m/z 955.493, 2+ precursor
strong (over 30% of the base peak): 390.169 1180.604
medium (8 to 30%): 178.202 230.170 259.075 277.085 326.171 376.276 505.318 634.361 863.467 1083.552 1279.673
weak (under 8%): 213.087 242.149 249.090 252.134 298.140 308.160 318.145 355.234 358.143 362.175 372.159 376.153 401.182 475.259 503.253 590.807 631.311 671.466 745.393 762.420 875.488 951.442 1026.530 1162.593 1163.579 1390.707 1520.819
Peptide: M(ox)EIIQVPGYTQEEK(tmt), high
Mods: oxidation on M1 and a TMT 6/10/11-plex tag on K14; Chemical formula: C81[13C]4H137N18[15N]O28S; Calculated monoisotopic mass: 1908.9706 Da; Share of listed intensity explained: 89%; Protein match: Lon protease homolog 2, peroxisomal (Lonp2, Q9DBN5); Protein positions: 505-518; Protein's organism: Mus musculus; Measured neutral mass: 1908.971 Da; Residues whose order the peaks leave open: M1-E2
Marked peaks: y1 376.28, y2 505.32, y3 634.36, y4 762.42, y5 863.47, y6 1026.53, y7 1083.55, y8 1180.60, y8^2 590.81, y9 1279.67, y11 1520.82, b2 277.09, b3 390.17, b4 503.25, b5 631.31, y4-NH3 745.39, y8-H2O 1162.59, y8-NH3 1163.58, y10-NH3 1390.71, b2-CH4SO 213.09, b2-H2O 259.08, b3-CH4SO 326.17, b3-H2O 372.16, a2 249.09, a3 362.18, a4 475.26, internal-IQ 242.15, internal-PGY 318.15, internal-IIQ 355.23, cleaved tag 230.17

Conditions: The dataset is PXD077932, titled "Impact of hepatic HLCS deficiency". Species of origin: Mus musculus. Sample conditions: run type: fraction series; material: liver; genotype: Hlcs floxed; time: 24 h fasted; tmt mix: eGFP-injected control and iCre-injected Hlcs liver knockout; fraction: 24. The sample was digested using trypsin. Run on Orbitrap Fusion Lumos, fragmented with HCD.